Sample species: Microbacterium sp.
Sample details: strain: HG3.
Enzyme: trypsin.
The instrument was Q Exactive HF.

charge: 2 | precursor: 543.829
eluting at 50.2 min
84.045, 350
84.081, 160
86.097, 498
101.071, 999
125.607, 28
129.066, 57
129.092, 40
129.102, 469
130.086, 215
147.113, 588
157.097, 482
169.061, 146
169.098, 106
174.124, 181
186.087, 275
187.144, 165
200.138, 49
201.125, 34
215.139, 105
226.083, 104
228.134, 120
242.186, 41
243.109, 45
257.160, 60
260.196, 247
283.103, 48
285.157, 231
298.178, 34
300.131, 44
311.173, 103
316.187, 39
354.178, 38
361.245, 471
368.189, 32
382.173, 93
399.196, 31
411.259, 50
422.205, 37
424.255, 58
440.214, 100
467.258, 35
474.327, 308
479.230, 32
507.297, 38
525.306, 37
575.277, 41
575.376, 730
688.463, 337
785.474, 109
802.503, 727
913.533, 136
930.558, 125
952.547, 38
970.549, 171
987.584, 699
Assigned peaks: 101.071 = imm Q, 575.376 = y5, 802.503 = y7, 987.584 = y9, 147.113 = y1, 86.097 = imm L/I, 157.097 = b2, 361.245 = y3, 129.102 = a2, 84.045 = imm Q-NH3, 688.463 = y6, 474.327 = y4, 186.087 = internal GQ, 260.196 = y2, 285.157 = b3, 130.086 = y1-NH3, 970.549 = y9-NH3, 187.144 = internal LT-CO, 84.081 = imm K-NH3, 913.533 = y8-NH3, 930.558 = y8, 228.134 = internal NL, 785.474 = y7-NH3, 215.139 = internal LT, 382.173 = b4-NH3, 257.160 = a3, 200.138 = internal NL-CO, 243.109 = internal QN, 300.131 = internal GQN, 242.186 = y2-H2O, 316.187 = internal TLT, 298.178 = internal TLT-H2O, 399.196 = b4
Assignment: VGQNLTLTLK
Match confidence: 99%
Modified residues: none | Elemental formula: C48H87N13O15 | Matched intensity: 87% | Bond coverage: 9 of 9 | Order taken from the database: none